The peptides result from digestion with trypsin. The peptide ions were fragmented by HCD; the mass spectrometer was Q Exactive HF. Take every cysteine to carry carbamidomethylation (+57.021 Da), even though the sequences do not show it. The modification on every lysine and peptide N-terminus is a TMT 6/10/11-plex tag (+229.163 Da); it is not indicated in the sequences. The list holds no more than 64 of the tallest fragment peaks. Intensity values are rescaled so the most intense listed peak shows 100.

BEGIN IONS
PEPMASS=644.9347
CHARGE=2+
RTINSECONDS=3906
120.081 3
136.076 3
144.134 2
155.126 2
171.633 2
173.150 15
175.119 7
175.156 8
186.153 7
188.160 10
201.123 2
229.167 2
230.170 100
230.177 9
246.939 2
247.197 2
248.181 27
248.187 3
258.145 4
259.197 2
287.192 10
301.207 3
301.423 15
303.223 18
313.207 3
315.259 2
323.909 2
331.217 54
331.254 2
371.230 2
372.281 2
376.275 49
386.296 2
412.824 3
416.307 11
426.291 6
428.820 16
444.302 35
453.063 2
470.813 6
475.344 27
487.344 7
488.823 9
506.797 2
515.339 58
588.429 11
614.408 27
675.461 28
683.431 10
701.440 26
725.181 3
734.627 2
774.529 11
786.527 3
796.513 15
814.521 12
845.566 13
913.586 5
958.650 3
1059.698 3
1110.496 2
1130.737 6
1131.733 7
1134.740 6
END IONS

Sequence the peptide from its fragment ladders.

The precursor sits at m/z 644.9347 with charge 2+, so the neutral mass is 1287.855 Da.

From the C-terminus, the y series, with water plus one proton (19.018) as its origin:
y1 376.275: +357.257 = K(+229.16)
y2 475.344: +99.069 = V
y3 588.429: +113.085 = L/I
y4 675.461: +87.032 = S
y5 774.529: +99.068 = V
y6 845.566: +71.037 = A
y7 958.650: +113.084 = L/I
Remaining mass between the last y ion and MH+: 330.21 = T with the terminal +229.16

From the N-terminus, the b series, with one proton (1.007) as its origin:
b1 331.217: +330.210 = T with the terminal +229.16
b2 444.302: +113.085 = L/I
b3 515.339: +71.037 = A
b4 614.408: +99.069 = V
b5 701.440: +87.032 = S
b6 814.521: +113.081 = L/I
b7 913.586: +99.065 = V
Spacing between the final b ion and MH+ minus water: 357.27 = K(+229.16)

This spectrum was matched to TIAVSLVK, which has a computed mass of 1287.853 Da. Telling L from I takes more than these masses.

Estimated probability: 99%
Ion assignments: 376.28 -> y1, 475.34 -> y2, 588.43 -> y3, 675.46 -> y4, 774.53 -> y5, 845.57 -> y6, 958.65 -> y7, 331.22 -> b1, 444.30 -> b2, 515.34 -> b3, 614.41 -> b4, 701.44 -> b5, 814.52 -> b6, 913.59 -> b7, 426.29 -> b2-H2O, 683.43 -> b5-H2O, 796.51 -> b6-H2O, 303.22 -> a1, 416.31 -> a2, 487.34 -> a3, 786.53 -> a6, 201.12 -> int(SL), 258.15 -> int(AVS), 371.23 -> int(IAVS), 230.17 -> tag ion